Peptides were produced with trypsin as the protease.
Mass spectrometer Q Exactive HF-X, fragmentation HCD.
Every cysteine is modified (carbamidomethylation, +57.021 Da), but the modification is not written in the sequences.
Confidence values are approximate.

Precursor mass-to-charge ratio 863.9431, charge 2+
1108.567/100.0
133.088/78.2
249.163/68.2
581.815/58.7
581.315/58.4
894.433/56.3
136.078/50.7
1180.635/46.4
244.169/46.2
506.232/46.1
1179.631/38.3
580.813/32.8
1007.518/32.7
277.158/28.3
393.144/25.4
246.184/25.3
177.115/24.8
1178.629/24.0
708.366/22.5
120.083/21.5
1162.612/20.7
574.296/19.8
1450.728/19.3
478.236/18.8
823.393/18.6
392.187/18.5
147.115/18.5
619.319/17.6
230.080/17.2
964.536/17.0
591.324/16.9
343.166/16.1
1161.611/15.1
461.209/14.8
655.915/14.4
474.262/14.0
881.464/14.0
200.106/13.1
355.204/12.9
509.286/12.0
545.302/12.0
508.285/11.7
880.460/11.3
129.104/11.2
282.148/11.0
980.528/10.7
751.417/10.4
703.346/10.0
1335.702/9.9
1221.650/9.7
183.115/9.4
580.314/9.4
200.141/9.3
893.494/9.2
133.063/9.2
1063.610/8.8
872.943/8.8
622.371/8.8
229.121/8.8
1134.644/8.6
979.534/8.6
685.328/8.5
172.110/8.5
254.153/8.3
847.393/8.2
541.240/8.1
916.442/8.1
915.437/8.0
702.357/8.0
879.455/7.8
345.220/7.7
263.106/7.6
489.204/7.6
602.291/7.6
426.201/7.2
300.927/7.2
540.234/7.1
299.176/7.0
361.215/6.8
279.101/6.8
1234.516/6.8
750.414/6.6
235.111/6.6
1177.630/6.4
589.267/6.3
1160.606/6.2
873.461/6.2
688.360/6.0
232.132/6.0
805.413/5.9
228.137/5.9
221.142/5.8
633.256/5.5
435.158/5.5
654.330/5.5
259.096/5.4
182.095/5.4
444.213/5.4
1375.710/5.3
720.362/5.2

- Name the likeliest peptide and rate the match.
  IYDNITIADYATEPK
ID confidence: 0.99

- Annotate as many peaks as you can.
  129.104 -> y1-H2O | 136.078 -> immonium Y | 147.115 -> y1 | 244.169 -> y2 | 249.163 -> a2 | 277.158 -> b2 | 343.166 -> int(DNI) | 355.204 -> y3-H2O | 392.187 -> b3 | 393.144 -> int(YDN) | 444.213 -> int(DNIT) | 474.262 -> y4 | 478.236 -> a4 | 489.204 -> b4-NH3 | 506.232 -> b4 | 545.302 -> y5 | 591.324 -> a5 | 602.291 -> b5-NH3 | 619.319 -> b5 | 702.357 -> b6-H2O | 703.346 -> b6-NH3 | 708.366 -> y6 | 720.362 -> b6 | 823.393 -> y7 | 894.433 -> y8 | 1007.518 -> y9 | 1108.567 -> y10 | 1221.650 -> y11 | 1335.702 -> y12 | 1450.728 -> y13